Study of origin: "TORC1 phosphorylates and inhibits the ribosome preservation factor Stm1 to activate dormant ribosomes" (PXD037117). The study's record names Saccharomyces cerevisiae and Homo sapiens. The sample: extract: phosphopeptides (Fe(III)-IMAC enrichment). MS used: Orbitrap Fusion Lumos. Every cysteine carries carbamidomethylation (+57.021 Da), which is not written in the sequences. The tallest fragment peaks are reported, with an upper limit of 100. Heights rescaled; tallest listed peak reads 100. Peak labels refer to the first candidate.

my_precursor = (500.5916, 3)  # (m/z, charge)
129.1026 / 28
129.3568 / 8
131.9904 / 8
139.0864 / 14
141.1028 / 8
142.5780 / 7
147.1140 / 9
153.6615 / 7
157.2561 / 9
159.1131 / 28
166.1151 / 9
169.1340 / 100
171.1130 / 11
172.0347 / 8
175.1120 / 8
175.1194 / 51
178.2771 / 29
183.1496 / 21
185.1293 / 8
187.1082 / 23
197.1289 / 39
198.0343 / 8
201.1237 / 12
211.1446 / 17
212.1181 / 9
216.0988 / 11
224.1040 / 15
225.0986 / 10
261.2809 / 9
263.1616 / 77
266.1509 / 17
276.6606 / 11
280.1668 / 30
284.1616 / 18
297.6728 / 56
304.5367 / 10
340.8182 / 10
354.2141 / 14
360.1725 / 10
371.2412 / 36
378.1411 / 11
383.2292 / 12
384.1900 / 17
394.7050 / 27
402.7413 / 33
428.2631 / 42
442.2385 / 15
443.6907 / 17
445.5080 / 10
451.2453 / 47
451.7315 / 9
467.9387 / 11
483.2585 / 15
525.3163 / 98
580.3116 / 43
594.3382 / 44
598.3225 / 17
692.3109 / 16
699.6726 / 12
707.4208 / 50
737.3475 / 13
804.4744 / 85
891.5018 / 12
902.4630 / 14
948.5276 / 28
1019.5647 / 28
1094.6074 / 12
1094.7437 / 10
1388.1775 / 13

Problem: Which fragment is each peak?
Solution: 159.1131 internal VS-CO | 169.1340 a2 | 171.1130 internal VA | 175.1194 y1 | 183.1496 internal PL-CO | 187.1082 internal VS | 197.1289 b2 | 211.1446 internal PL | 216.0988 internal AGS | 263.1616 y5++ | 266.1509 b3-H2O | 284.1616 b3 | 297.6728 y6-H3PO4++ | 354.2141 y3-NH3 | 371.2412 y3 | 378.1411 internal PLS[Phospho] | 383.2292 b4 | 402.7413 y8-H3PO4++ | 428.2631 y4 | 451.7315 y8++ | 467.9387 prec-H3PO4+++ | 525.3163 y5 | 580.3116 b7-H2O | 594.3382 y6-H3PO4 | 598.3225 b7 | 692.3109 y6 | 707.4208 y7-H3PO4 | 804.4744 y8-H3PO4 | 891.5018 y9-H3PO4 | 948.5276 y10-H3PO4 | 1019.5647 y11-H3PO4

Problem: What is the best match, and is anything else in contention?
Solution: PVSVAGSPLS[Phospho]PGPVR
Confidence: secure